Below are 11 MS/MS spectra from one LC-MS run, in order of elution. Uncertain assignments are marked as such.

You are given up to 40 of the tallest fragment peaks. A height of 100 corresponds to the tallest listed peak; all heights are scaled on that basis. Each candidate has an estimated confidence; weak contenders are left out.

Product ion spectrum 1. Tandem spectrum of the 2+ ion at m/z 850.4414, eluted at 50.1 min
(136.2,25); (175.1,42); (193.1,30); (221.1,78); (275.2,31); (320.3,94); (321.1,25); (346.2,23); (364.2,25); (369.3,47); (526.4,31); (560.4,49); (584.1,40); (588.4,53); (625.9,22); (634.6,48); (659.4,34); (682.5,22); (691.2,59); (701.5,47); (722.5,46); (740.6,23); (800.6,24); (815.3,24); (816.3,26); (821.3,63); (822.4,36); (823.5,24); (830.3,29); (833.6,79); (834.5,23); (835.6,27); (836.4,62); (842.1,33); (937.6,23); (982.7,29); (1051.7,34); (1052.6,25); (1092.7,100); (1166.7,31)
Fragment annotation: 136.2 = immonium Y, 193.1 = a2, 221.1 = b2, 275.2 = y2, 320.3 = b3, 346.2 = y3, 526.4 = y9^2, 584.1 = y10^2, 588.4 = y5, 634.6 = y11^2, 691.2 = y12^2, 701.5 = y6, 740.6 = y13^2, 800.6 = y7, 937.6 = y8, 1051.7 = y9, 1052.6 = y9 iso1, 1166.7 = y10
First choice: GYVLTN(deam)NHVINQAQK - 0.70; alternatively GYVLTNN(deam)HVINQAQK - 0.25
Positional isomers that this scan does not fully resolve.

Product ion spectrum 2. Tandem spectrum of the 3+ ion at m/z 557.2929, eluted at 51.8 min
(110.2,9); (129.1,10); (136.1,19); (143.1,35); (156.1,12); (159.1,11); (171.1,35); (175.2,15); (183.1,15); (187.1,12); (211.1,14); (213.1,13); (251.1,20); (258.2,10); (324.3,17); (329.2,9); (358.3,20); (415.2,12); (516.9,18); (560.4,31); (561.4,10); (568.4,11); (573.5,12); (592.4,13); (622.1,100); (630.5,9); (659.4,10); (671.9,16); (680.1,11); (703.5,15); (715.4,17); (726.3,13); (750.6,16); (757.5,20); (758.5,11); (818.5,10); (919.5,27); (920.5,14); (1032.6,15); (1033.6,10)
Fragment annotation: 110.2 = immonium H, 143.1 = a2, 156.1 = y1, 171.1 = b2, 213.1 = y2, 324.3 = y3-H2O, 415.2 = y11^3, 516.9 = y9^2, 573.5 = y10^2, 592.4 = y5, 622.1 = y11^2, 715.4 = y13^2, 750.6 = y14^2, 919.5 = y8, 920.5 = y8 iso1, 1032.6 = y9, 1033.6 = y9 iso1
First choice: VAAGEPLLAQQHIEGH - 0.99

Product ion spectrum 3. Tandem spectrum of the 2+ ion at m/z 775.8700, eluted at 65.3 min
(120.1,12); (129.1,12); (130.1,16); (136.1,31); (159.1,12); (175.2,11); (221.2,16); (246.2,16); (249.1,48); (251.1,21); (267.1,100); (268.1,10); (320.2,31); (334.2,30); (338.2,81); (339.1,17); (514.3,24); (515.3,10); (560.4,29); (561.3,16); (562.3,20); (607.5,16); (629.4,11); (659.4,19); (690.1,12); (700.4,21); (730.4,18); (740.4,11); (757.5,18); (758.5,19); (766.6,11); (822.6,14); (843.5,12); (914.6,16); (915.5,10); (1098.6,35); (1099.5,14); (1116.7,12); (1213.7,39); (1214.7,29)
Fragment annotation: 120.1 = immonium F, 129.1 = y1-H2O, 130.1 = y1-NH3, 136.1 = immonium Y, 249.1 = b2-H2O, 267.1 = b2, 320.2 = b3-H2O, 334.2 = y3-NH3, 338.2 = b3, 514.3 = y4, 515.3 = y4 iso1, 607.5 = y10^2, 629.4 = y5, 730.4 = y6, 843.5 = y7, 914.6 = y8, 915.5 = y8 iso1, 1116.7 = y9, 1213.7 = y10, 1214.7 = y10 iso1
First choice: EHAPW(ox)ALTDYGFK - 0.70

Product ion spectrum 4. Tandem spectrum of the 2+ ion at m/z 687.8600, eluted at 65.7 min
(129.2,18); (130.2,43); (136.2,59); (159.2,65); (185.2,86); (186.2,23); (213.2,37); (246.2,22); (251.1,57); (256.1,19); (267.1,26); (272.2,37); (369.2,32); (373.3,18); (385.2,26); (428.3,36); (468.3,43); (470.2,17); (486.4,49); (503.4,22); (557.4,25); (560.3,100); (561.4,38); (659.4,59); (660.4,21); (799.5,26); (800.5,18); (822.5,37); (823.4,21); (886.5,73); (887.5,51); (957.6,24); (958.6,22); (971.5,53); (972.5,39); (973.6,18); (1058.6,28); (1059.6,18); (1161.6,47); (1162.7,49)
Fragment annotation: 185.2 = a2, 213.2 = b2, 272.2 = y2, 428.3 = y4, 470.2 = b5-H2O, 557.4 = y5, 799.5 = y7, 886.5 = y8, 887.5 = y8 iso1, 957.6 = y9, 1058.6 = y10, 1059.6 = y10 iso1, 1161.6 = y11
First choice: VLCTASIEEGVPR selected as M+1 - 0.90

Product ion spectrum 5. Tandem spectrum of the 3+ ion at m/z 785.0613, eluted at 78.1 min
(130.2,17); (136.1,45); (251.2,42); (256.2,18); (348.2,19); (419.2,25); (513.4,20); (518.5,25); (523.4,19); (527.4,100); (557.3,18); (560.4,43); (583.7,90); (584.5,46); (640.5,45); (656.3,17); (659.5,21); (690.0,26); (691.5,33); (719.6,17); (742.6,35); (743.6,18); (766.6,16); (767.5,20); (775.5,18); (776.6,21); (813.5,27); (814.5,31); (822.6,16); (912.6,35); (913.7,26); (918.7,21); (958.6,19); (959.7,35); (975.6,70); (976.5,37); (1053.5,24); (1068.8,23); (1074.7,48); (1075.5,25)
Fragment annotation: 419.2 = b7^2, 523.4 = b4, 527.4 = b9^2, 583.7 = b10^2, 640.5 = b11^2, 690.0 = b12^2, 691.5 = y6, 766.6 = b14-H2O^2, 775.5 = b14^2, 918.7 = y8, 958.6 = y9-NH3, 975.6 = y9, 976.5 = y9 iso1, 1053.5 = b9, 1074.7 = y10, 1075.5 = y10 iso1
First choice: RHNN(deam)QGESELIVGNLTLNMGR - 0.50; alternatively RHN(deam)NQGESELIVGNLTLNMGR - 0.30
Positional isomers that this scan does not fully resolve.

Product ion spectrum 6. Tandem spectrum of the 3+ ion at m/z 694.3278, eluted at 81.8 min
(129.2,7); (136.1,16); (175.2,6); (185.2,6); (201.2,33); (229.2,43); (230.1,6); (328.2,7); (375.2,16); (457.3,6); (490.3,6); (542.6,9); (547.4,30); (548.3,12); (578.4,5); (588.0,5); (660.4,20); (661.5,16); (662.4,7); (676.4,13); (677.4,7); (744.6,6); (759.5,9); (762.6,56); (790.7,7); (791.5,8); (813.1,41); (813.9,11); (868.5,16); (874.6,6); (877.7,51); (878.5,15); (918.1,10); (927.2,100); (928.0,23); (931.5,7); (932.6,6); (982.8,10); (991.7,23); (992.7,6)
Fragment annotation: none made
First choice: not identified

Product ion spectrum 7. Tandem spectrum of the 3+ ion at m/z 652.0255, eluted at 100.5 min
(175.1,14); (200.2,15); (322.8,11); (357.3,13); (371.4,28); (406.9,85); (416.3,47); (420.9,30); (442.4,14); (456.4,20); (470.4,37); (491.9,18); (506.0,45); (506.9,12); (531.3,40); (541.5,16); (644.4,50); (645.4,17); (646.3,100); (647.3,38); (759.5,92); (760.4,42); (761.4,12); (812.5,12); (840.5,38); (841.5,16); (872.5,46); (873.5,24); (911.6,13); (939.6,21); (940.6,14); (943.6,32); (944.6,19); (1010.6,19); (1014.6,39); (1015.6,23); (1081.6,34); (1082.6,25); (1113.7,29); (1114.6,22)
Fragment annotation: 175.1 = y1, 322.8 = b5^2, 371.4 = b6^2, 416.3 = y4, 420.9 = b7^2, 470.4 = b8^2, 506.0 = b9^2, 531.3 = y5, 541.5 = b10^2, 644.4 = b5, 645.4 = b5 iso1, 646.3 = y6, 647.3 = y6 iso1, 759.5 = y7, 760.4 = y7 iso1, 812.5 = a7, 840.5 = b7, 841.5 = b7 iso1, 872.5 = y8, 873.5 = y8 iso1, 911.6 = y17^2, 939.6 = b8, 940.6 = b8 iso1, 943.6 = y9, 944.6 = y9 iso1, 1010.6 = b9, 1014.6 = y10, 1015.6 = y10 iso1, 1081.6 = b10, 1082.6 = b10 iso1, 1113.7 = y11, 1114.6 = y11 iso1
First choice: MLERNPVVAALLDDGLAR selected as M+1 - 0.99

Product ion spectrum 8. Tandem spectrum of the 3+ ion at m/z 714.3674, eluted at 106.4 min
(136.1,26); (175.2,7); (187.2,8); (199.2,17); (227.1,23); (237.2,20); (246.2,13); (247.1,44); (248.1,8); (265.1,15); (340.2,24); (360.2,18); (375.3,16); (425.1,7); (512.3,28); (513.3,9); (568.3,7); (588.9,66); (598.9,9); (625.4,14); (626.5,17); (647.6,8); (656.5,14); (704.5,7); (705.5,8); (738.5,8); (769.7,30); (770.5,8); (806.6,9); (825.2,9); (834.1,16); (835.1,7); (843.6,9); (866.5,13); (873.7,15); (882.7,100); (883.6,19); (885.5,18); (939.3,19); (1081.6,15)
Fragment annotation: 136.1 = immonium Y, 175.2 = y1, 237.2 = a2, 246.2 = y2, 247.1 = b2-H2O, 265.1 = b2, 360.2 = b3-H2O, 375.3 = y3, 512.3 = y4, 513.3 = y4 iso1, 588.9 = y15^3, 598.9 = y10^2, 625.4 = y5, 626.5 = y16^3, 656.5 = y11^2, 738.5 = y6, 769.7 = y13^2, 806.6 = b14-H2O^2, 825.2 = y14-H2O^2, 834.1 = y14^2, 866.5 = y7, 873.7 = y15-H2O^2, 882.7 = y15^2, 939.3 = y16^2, 1081.6 = y9
First choice: YTLPELLDN(deam)SQQLIHEAR - 0.95

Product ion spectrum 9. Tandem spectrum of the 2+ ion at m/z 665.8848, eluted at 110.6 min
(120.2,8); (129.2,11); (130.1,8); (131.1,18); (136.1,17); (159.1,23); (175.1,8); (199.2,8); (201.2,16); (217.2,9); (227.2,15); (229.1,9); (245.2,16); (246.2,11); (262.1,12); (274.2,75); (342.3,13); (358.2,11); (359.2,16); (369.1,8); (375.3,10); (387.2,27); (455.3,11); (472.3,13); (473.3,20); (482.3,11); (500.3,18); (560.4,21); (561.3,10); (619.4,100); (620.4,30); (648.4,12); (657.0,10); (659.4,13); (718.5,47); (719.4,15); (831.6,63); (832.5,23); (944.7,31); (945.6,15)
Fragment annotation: 120.2 = immonium F, 129.2 = y1-H2O, 131.1 = a2, 159.1 = b2, 245.2 = y2-NH3, 262.1 = y2, 274.2 = b3, 358.2 = y3-NH3, 359.2 = a4, 369.1 = b4-H2O, 375.3 = y3, 387.2 = b4, 472.3 = a5, 482.3 = b5-H2O, 500.3 = b5, 619.4 = y5, 620.4 = y5 iso1, 657.0 = parent-H2O^2, 718.5 = y6, 719.4 = y6 iso1, 831.6 = y7, 832.5 = y7 iso1, 944.7 = y8, 945.6 = y8 iso1
First choice: SADLLIVPFIDK - 0.99

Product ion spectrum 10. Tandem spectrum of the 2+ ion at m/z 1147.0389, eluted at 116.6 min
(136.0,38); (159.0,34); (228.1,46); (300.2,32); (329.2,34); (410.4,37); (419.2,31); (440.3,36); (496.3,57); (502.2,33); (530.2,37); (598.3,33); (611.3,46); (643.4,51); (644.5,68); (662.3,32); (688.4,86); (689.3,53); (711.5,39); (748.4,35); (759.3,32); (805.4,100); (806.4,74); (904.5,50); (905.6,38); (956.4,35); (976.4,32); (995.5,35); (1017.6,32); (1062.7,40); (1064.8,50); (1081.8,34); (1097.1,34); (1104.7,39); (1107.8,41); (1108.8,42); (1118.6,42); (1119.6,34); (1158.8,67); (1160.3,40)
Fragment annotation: 136.0 = immonium Y, 159.0 = a2, 300.2 = b3, 419.2 = y3, 644.5 = y12^2, 662.3 = b6, 688.4 = y6, 759.3 = y7
First choice: DALYQAIDDALEQSAPATDER selected as M+1 - 0.60

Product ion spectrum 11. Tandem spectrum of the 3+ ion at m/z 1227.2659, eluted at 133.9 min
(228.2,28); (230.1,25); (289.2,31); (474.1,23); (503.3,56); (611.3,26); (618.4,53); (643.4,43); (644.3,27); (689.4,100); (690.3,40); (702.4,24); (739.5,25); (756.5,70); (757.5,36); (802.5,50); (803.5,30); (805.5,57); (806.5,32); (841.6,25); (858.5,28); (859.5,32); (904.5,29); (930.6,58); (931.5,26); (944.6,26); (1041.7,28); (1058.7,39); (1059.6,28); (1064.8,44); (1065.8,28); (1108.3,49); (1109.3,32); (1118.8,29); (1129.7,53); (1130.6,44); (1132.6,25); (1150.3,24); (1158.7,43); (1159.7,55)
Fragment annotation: 289.2 = y2, 503.3 = y4, 618.4 = y5, 689.4 = y6, 690.3 = y6 iso1, 702.4 = b6, 802.5 = y7, 803.5 = y7 iso1, 805.5 = y14^2, 858.5 = b8, 904.5 = b17-H2O^2, 930.6 = y8, 931.5 = y8 iso1, 1058.7 = y9, 1059.6 = y9 iso1, 1129.7 = y10
First choice: ELPSQFGVGNTLNLQLNDEDFSMAQQIADTINR selected as M+1 - 0.85

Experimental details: The digest was prepared with trypsin. MS instrument: Orbitrap Fusion | fragmentation: HCD. The fragment scans are low resolution (about ±0.5 m/z).